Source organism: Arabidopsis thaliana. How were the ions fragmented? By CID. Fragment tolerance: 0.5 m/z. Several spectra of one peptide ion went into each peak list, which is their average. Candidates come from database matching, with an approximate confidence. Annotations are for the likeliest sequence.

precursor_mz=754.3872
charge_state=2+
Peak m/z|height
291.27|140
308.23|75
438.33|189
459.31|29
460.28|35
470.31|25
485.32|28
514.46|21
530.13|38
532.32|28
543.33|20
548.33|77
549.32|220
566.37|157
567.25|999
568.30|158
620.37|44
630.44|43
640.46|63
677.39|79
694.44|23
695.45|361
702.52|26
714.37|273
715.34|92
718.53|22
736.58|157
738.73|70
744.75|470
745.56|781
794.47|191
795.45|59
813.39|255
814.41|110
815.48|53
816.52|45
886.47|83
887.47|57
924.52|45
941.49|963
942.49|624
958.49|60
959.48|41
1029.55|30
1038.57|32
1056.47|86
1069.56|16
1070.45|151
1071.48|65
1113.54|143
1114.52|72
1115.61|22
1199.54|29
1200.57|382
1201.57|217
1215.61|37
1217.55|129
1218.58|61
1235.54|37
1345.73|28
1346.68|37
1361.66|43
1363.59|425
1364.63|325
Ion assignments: 291.27 [y1+ +K[+144.1021]], 438.33 [y2+ +F], 566.37 [y3+ +Q], 695.45 [y4+ +E], 794.47 [y5+ +V], 941.49 [y6+ +F], 1056.47 [y7+ +D], 1113.54 [y8+ +G], 1200.57 [y9+ +S], 308.23 [b1+ +[+144.1021]-Y], 567.25 [b4+ +SGD], 714.37 [b5+ +F], 813.39 [b6+ +V], 1070.45 [b8+ +EQ], 1217.55 [b9+ +F], 677.39 [y4-H2O+], 1038.57 [y7-H2O+], 1199.54 [b9-H2O+], 549.32 [y3-NH3+ or b4-H2O+], 745.56 [precursor-H2O++], 568.30 [b4+ iso1], 715.34 [b5+ iso1], 814.41 [b6+ iso1], 1071.48 [b8+ iso1], 1114.52 [y8+ iso1], 1201.57 [y9+ iso1], 1218.58 [b9+ iso1]
Best hit: [+144.1021]-YSGDFVEQFK[+144.1021]
Chance of being right: 99%
Lower-ranked matches: nothing close
Elemental formula: C65[13C]6H102N14[15N]2O20
Intensity explained: 66%
Order not fixed by the main ion series: none